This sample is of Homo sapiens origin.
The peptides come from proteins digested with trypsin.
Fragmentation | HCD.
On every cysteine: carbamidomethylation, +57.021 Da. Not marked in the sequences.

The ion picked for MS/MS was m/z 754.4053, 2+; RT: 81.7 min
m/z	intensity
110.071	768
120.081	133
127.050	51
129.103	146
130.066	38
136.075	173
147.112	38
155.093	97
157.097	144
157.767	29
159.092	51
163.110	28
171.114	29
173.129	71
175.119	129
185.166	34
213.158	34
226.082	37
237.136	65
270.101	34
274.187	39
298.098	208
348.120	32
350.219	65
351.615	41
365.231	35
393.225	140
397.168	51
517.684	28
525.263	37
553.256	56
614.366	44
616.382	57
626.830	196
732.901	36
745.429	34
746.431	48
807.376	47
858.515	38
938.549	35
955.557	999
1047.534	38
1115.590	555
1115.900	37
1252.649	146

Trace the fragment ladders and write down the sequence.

Neutral precursor mass: 1506.796 Da, from m/z 754.4053 at charge 2+.

The y ladder begins at 19.018 (water plus a proton) and is read from the C-terminus:
y1 175.119: +156.101 = R
y(n) 616.382: +441.263 = a stretch that the mass alone does not identify
y(n) 745.429: +129.047 = E
y(n) 858.515: +113.086 = L/I
y(n) 955.557: +97.042 = P
y(n) 1115.590: +160.033 = C(+57.02)
y(n) 1252.649: +137.059 = H
MH+ minus the last y ion: 255.15 = possibly R + V (order not shown)

The b-ion series, read from the N-terminus, with a start of 1.007 (one proton):
b(n) 157.097: +156.090 = possibly R, or G + V (order not shown)
b(n) 393.225: +236.128 = possibly H + V (order not shown)
b(n) 553.256: +160.031 = C(+57.02)

The complement of y 1252.649 lies 99.06 from b 157.097: V

From these steps alone: {156.090}VHCPLE{441.263}R. Any L could be I.

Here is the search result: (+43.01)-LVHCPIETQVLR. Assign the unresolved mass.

156.090 = (+43.01)-L (calculated 156.090)
441.263 = TQVL (calculated 441.259)
Peptide mass: 1506.798 Da (calculated).

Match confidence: 85%
Ions assigned: [(110.071, "Imm-H"), (129.103, "a(1)"), (157.097, "b(1)"), (175.119, "y(1)"), (185.166, "internal VL-CO"), (213.158, "internal VL"), (237.136, "internal VH"), (270.101, "internal HC-CO"), (298.098, "internal HC"), (365.231, "a(3)"), (393.225, "b(3)"), (397.168, "internal VHC"), (525.263, "a(4)"), (553.256, "b(4)"), (616.382, "y(5)"), (626.830, "y(10)++"), (745.429, "y(6)"), (858.515, "y(7)"), (955.557, "y(8)"), (1115.590, "y(9)"), (1252.649, "y(10)")]